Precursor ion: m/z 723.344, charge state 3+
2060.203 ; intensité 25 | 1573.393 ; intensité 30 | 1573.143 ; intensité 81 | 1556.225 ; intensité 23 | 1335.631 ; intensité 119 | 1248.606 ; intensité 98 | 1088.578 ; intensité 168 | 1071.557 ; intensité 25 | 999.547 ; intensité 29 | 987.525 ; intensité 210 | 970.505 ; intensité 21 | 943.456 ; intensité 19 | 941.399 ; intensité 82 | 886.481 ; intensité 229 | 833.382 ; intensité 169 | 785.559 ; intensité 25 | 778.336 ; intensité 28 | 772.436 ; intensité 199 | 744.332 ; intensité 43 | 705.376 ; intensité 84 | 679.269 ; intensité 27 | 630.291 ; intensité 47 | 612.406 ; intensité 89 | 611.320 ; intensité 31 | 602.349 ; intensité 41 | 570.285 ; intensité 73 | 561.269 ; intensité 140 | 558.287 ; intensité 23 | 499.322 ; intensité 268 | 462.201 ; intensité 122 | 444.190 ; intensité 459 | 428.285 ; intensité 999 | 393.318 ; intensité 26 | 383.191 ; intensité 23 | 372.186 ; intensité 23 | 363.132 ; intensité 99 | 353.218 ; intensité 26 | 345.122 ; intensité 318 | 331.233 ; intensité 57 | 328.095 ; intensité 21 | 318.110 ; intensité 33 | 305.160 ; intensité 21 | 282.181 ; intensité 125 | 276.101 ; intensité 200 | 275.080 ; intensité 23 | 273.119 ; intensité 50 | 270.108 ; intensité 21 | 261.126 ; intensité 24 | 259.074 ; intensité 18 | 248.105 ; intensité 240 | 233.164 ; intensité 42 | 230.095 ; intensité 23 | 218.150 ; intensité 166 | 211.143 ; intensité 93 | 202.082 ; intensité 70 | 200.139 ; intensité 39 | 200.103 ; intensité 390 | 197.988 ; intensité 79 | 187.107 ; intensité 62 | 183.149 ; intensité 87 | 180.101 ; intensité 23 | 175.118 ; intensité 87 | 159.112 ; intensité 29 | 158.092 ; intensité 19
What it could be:
1. (+57.02)-SMSVVSNASC(+57.02)TTNC(+57.02)LAPLAK: 0.70
Fragment assignments: {"159.112": "int(SV-CO)", "183.149": "int(PL-CO)", "187.107": "int(SV)", "200.139": "y2-H2O", "202.082": "int(SN)", "211.143": "int(PL)", "218.150": "y2", "248.105": "a2", "273.119": "int(SNA)", "275.080": "int(NC(+57.02))", "276.101": "b2", "282.181": "int(LAP)", "331.233": "y3", "345.122": "b3-H2O", "353.218": "int(APLA)", "363.132": "b3", "372.186": "int(VSNA)", "428.285": "y4", "444.190": "b4-H2O", "462.201": "b4", "499.322": "y5", "561.269": "b5", "612.406": "y6", "630.291": "b6-H2O", "744.332": "b7-H2O", "772.436": "y7", "833.382": "b8", "886.481": "y8", "970.505": "y9-NH3", "987.525": "y9", "1071.557": "y10-NH3", "1088.578": "y10", "1248.606": "y11", "1335.631": "y12"}

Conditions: The sample was obtained from Schistosoma mansoni. Sample conditions: material: esophageal fragment of adult worm; time: adult, 45 days after mouse infection. enzyme=trypsin. Tandem mass spectra were obtained on Q Exactive HF.